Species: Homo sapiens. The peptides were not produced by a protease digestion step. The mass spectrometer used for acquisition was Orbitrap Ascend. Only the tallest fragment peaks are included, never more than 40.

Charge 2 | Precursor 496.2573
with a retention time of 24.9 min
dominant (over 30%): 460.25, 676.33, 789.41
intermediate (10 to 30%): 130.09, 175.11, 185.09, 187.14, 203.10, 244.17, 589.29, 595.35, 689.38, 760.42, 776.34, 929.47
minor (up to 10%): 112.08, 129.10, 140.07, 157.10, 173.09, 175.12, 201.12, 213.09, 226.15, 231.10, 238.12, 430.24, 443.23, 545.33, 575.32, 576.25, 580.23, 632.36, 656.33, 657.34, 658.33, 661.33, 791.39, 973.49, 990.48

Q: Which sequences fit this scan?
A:
1) TTISEPSTR (0.99)

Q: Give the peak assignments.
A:
175.12  y1
460.25  y4
589.29  y5
676.33  y6
789.41  y7
203.10  b2
443.23  y4-NH3
185.09  b2-H2O
175.11  a2
201.12  int IS
Probably mixed in: ETAGSTSIPK, charge 2, m/z 495.76; its peaks: b2 231.10, y2 244.17, y5 545.33, y6 632.36, y7 689.38, y8 760.42